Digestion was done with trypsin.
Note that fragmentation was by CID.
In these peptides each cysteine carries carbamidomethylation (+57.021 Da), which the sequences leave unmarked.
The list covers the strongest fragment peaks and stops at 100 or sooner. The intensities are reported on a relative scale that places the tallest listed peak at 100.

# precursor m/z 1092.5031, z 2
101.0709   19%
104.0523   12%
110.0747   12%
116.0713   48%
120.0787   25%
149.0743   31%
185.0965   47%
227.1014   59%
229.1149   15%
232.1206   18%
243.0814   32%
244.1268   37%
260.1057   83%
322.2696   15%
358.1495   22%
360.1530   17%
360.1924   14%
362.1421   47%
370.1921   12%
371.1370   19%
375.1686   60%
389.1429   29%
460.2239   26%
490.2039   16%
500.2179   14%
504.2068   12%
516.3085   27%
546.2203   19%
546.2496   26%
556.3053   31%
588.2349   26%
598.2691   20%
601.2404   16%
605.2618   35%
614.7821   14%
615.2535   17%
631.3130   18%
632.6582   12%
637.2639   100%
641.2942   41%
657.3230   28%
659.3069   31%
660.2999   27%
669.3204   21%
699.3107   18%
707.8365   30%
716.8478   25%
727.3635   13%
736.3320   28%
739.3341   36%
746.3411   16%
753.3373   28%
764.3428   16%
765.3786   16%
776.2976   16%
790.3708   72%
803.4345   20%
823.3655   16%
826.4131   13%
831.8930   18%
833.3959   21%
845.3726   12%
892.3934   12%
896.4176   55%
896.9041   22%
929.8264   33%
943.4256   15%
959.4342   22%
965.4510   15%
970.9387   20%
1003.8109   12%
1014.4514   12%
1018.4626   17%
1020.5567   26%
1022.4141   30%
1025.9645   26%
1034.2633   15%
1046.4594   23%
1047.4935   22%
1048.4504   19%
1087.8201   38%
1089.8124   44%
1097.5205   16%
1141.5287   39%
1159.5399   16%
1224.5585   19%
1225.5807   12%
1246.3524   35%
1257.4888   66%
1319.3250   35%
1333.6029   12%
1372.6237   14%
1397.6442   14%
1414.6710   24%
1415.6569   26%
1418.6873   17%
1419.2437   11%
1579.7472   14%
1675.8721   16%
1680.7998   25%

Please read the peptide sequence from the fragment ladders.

The precursor at m/z 1092.5031, charge 2+, has a neutral mass of 2182.992 Da.

y series, reading in from the C-terminus, initial value water plus a proton (19.018):
y1 116.0713: +97.0535 = P
y2 244.1268: +128.0555 = Q
y3 375.1686: +131.0418 = M
y4 504.2068: +129.0382 = E
y5 605.2618: +101.0550 = T
y ion 1225.5807: +620.3189 = an unread stretch
From: last y ion; to: whole peptide (MH+); difference: 958.42 = an unread stretch

Reading from the N-terminal end, the b series starts at a proton (1.007):
b ion 546.2203: +545.2130 = an unread stretch
b ion 659.3069: +113.0866 = L/I
b ion 845.3726: +186.0657 = W
b ion 959.4342: +114.0616 = N
b ion 1046.4594: +87.0252 = S
b ion 1159.5399: +113.0805 = L/I
b ion 1333.6029: +174.0630 = perhaps S + S
b ion 1579.7472: +246.1443 = maybe F + V; order not shown
b ion 1680.7998: +101.0526 = T

Combined: [gap 545.2130]LWNSL[gap 174.0630][gap 246.1443]TEMQP. These steps give only the mass of each gap. L is written for L/I.

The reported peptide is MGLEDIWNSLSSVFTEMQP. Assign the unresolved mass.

- MGLED: calculated 545.216, observed 545.2130
- SS: calculated 174.064, observed 174.0630
- VF: calculated 246.137, observed 246.1443
The whole peptide comes to 2182.991 Da, against 2182.992 measured.

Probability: 0.99
Assignments: 101.0709 is imm. Q | 104.0523 is imm. M | 116.0713 is y(1) | 120.0787 is imm. F | 227.1014 is y(2)-NH3 | 244.1268 is y(2) | 358.1495 is y(3)-NH3 | 375.1686 is y(3) | 504.2068 is y(4) | 546.2203 is b(5) | 588.2349 is y(5)-NH3 | 605.2618 is y(5) | 631.3130 is a(6) | 641.2942 is b(6)-H2O | 659.3069 is b(6) | 833.3959 is y(7)-H2O | 845.3726 is b(7) | 959.4342 is b(8) | 1018.4626 is a(9) | 1046.4594 is b(9) | 1141.5287 is b(10)-H2O | 1159.5399 is b(10) | 1225.5807 is y(11) | 1333.6029 is b(12) | 1414.6710 is b(13)-H2O | 1415.6569 is b(13)-NH3 | 1579.7472 is b(14) | 1680.7998 is b(15)